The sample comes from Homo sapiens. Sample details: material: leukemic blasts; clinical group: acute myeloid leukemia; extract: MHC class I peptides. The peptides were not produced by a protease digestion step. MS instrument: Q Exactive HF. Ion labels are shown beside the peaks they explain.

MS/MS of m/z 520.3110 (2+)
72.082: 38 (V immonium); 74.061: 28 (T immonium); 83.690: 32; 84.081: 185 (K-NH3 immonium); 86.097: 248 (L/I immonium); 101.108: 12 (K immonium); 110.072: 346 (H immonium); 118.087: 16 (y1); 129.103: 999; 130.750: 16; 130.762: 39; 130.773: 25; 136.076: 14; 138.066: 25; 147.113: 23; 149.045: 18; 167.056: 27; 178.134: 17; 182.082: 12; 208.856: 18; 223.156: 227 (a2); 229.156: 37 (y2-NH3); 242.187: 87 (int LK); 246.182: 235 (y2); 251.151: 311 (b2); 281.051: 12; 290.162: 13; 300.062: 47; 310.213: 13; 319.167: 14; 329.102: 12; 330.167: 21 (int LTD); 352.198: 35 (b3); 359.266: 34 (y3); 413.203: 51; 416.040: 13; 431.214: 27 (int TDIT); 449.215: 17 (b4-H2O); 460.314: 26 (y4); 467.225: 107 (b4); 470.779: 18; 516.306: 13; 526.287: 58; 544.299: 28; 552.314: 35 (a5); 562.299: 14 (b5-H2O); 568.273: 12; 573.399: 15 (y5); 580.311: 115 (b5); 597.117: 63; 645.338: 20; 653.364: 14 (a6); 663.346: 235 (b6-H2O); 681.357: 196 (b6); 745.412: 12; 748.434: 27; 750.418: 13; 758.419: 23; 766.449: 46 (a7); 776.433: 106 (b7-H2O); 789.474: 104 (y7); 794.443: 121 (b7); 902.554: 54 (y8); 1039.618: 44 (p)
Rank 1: HLTDITLKV (high)
Formula: C47H82N12O14; Calculated monoisotopic mass: 1038.6073 Da; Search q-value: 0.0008; Source protein: Lysine--tRNA ligase (KARS1, Q15046); Location: 120-128; Organism: Homo sapiens